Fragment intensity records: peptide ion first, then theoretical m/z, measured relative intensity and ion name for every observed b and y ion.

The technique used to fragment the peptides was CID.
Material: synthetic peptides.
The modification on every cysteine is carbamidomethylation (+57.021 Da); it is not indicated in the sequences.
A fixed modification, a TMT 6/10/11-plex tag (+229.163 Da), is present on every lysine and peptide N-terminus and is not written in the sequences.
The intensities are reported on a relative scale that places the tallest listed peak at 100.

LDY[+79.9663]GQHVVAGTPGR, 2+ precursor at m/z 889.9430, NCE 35
329.193 (43) [y3] 343.254 (19) [b1] 430.241 (13) [y4]
447.251 (2) [y9++] 458.281 (100) [b2] 487.262 (38) [y5]
511.281 (2) [y10++] 539.791 (2) [y11++] 558.299 (73) [y6]
561.763 (14) [b7++] 611.297 (10) [b8++] 646.816 (9) [b9++]
657.368 (82) [y7] 661.306 (7) [y12++] 675.326 (6) [b10++]
701.311 (17) [b3] 718.820 (4) [y13++] 725.850 (3) [b11++]
756.436 (36) [y8] 758.332 (14) [b4] 774.376 (5) [b12++]
802.887 (9) [b13++] 893.495 (10) [y9] 1021.554 (9) [y10]
1023.450 (43) [b6] 1078.575 (21) [y11] 1122.518 (73) [b7]
1221.587 (77) [b8] 1292.624 (47) [b9] 1321.605 (59) [y12]
1349.645 (14) [b10] 1436.632 (21) [y13] 1450.693 (6) [b11]
1547.746 (2) [b12] 1604.767 (13) [b13]

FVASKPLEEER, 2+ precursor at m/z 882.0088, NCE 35
304.162 (39) [y2] 377.239 (53) [b1] 433.204 (28) [y3]
476.307 (51) [b2] 496.321 (13) [b5++] 544.847 (2) [b6++]
547.344 (30) [b3] 562.247 (7) [y4] 565.324 (7) [y7++]
601.389 (6) [b7++] 608.840 (13) [y8++] 634.376 (13) [b4]
644.359 (13) [y9++] 665.910 (20) [b8++] 675.331 (10) [y5]
693.893 (27) [y10++] 730.432 (13) [b9++] 772.384 (100) [y6]
794.953 (67) [b10++] 991.634 (69) [b5] 1088.687 (3) [b6]
1129.641 (21) [y7] 1201.771 (11) [b7] 1216.673 (49) [y8]
1287.711 (72) [y9] 1330.813 (46) [b8] 1386.779 (61) [y10]
1459.856 (83) [b9] 1588.899 (53) [b10]

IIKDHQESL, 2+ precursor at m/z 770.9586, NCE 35
343.254 (9) [b1] 456.338 (6) [b2] 464.815 (52) [b4++]
476.235 (3) [y4] 533.345 (22) [b5++] 543.293 (1) [y7++]
597.374 (50) [b6++] 599.835 (2) [y8++] 613.294 (50) [y5]
661.895 (100) [b7++] 705.411 (49) [b8++] 728.321 (5) [y6]
813.596 (10) [b3] 928.623 (90) [b4] 1065.682 (9) [b5]
1085.579 (10) [y7] 1198.663 (16) [y8]